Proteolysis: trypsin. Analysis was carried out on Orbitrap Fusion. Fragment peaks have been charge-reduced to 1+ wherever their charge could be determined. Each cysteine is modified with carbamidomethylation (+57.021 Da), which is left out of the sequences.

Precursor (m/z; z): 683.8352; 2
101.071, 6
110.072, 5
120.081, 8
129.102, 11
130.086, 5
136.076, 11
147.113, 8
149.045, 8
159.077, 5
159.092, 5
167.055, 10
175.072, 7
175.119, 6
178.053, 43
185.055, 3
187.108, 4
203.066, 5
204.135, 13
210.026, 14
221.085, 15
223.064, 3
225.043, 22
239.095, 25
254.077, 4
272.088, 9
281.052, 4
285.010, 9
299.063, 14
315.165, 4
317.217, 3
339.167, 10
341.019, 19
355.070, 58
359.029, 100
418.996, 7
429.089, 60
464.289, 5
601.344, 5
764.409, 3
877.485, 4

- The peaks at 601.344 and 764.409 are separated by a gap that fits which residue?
  Observed difference: 163.065. Matching residue: tyrosine (Y). Residue mass: 163.063.

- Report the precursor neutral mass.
  Neutral mass: 1365.656 Da; formula: (m/z − 1.00728) × 2.

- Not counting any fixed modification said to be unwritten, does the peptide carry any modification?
  Nope.

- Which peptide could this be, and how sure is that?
  DSSAELYHFIGK
Match probability: 0.99

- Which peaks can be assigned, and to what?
  - y2, 204.135
- y1-H2O, 129.102
- immonium Y, 136.076
- b3-H2O, 272.088
- immonium F, 120.081
- y1, 147.113
- a2, 175.072
- y1-NH3, 130.086
- y5, 601.344
- b2, 203.066
- immonium H, 110.072
- y4, 464.289
- y2-NH3, 187.108
- y7, 877.485
- b2-H2O, 185.055
- y6, 764.409
- y3, 317.217

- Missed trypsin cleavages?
  Missed cleavages: none.

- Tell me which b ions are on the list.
  b2.